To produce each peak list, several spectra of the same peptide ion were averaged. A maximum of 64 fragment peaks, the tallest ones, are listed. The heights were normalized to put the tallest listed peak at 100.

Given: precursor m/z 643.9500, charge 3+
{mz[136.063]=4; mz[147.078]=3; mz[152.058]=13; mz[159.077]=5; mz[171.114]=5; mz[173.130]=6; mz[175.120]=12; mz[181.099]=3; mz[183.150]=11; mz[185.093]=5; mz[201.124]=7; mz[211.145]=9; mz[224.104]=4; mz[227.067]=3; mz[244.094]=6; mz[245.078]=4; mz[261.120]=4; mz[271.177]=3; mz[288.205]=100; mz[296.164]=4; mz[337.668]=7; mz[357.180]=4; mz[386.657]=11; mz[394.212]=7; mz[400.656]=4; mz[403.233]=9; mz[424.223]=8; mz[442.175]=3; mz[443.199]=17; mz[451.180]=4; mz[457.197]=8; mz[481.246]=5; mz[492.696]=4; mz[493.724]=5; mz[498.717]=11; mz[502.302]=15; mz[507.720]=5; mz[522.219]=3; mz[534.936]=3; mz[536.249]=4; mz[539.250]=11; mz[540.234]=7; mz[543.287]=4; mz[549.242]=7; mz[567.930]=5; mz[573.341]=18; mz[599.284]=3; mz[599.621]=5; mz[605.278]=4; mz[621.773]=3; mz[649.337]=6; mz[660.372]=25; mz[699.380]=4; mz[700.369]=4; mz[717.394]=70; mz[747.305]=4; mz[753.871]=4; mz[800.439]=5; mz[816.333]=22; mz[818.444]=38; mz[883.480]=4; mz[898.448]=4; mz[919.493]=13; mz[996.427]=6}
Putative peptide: LPSGS(ph)GPAS(ph)PTTGSAVDIR (prob. 0.80) or LPS(ph)GSGPAS(ph)PTTGSAVDIR (prob. 0.15)
The fragments leave the site open.
Fragment matches (top candidate):
| m/z | ion |
|---|---|
| 288.205 | y2+ |
| 717.394 | y7+ |
| 818.444 | y8+ |
| 660.372 | y6+ |
| 816.333 | b9-H3PO4+ |
| 573.341 | y5+ |
| 502.302 | y4+ |
| 919.493 | y9+ |
| 175.120 | y1+ |
| 183.150 | a2+ |
| 403.233 | y3+ |
| 211.145 | b2+ |
| 424.223 | b5-H3PO4+ |
| 649.337 | b8-H3PO4+ |
| 800.439 | y8-H2O+ |
| 159.077 | int(TG) |
| 171.114 | int(AV) |
| 185.093 | int(PS) |
| 481.246 | b6-H3PO4+ |
| 699.380 | y7-H2O+ |
| 700.369 | y7-NH3+ |
| 357.180 | int(PTTG) |
| 543.287 | y11-H3PO4++ |
| 271.177 | y2-NH3+ |

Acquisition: Sample species: Mus musculus. Note that fragmentation was by HCD.